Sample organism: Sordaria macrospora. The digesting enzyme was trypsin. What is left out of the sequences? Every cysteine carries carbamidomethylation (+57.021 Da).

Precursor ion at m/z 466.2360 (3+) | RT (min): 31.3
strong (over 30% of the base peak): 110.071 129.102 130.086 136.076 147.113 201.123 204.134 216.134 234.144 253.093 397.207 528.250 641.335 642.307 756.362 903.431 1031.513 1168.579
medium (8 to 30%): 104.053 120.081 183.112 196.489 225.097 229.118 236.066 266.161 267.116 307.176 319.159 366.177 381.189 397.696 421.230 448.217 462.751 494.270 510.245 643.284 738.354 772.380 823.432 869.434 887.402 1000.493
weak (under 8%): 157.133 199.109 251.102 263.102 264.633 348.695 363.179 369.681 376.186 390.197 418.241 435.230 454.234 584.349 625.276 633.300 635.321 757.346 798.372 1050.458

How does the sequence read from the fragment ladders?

The 3+ precursor ion, m/z 466.2360, has neutral mass 1395.686 Da.

y ladder (C-terminus first), start = water + proton (19.018):
y1 147.113: +128.095 = K
y2 234.144: +87.031 = S
y3 397.207: +163.063 = Y
y4 528.250: +131.043 = M
y(n) 903.431: +375.181 = a stretch that the mass alone does not identify
y(n) 1031.513: +128.082 = K
y(n) 1168.579: +137.066 = H
Step from the final y ion to the whole peptide (MH+): 228.11 = possibly D + L/I, or E + V

b ions read from the N-terminal end; the starting point is a proton (1.007):
b2 229.118: +228.111 = possibly D + L/I, or E + V, or M + P
b3 366.177: +137.059 = H
b4 494.270: +128.093 = K
b5 641.335: +147.065 = F
b6 756.362: +115.027 = D
b8 1000.493: +244.131 = possibly F + P, or L/I + M
Between the last b ion and the whole peptide (MH+ - H2O): 378.19 = a stretch that the mass alone does not identify

b 756.362 plus y 528.250 differs from the neutral mass plus two protons by 113.09 = L/I

That gives [gap 228.111]HKFDLMYSK; these steps do not settle the rest. Leu and Ile weigh the same, so both are written L.

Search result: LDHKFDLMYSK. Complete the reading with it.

Gap 228.111 -> LD (228.111)
Total: 1395.686 Da calculated, 1395.686 Da from the precursor.

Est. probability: 99%
Annotation: y1-H2O = 129.102; y2 = 234.144; y3 = 397.207; y4 = 528.250; b6 = 756.362; y9 = 1168.579; immonium Y = 136.076; y7 = 903.431; y1 = 147.113; b5 = 641.335; int. DH = 253.093; immonium H = 110.071; y8 = 1031.513; y1-NH3 = 130.086; y10²⁺ = 642.307; y2-H2O = 216.134; a2 = 201.123; immonium F = 120.081; b2 = 229.118; b6-H2O = 738.354; immonium M = 104.053; int. HK = 266.161; int. DH-CO = 225.097; b3 = 366.177; y4-H2O = 510.245; int. DHK = 381.189; b8 = 1000.493; b4 = 494.270; y3²⁺ = 199.109; y9³⁺ = 390.197; int. FD = 263.102; y10-H2O²⁺ = 633.300; b6-H2O²⁺ = 369.681; b7²⁺ = 435.230; int. FDL = 376.186; int. YS = 251.102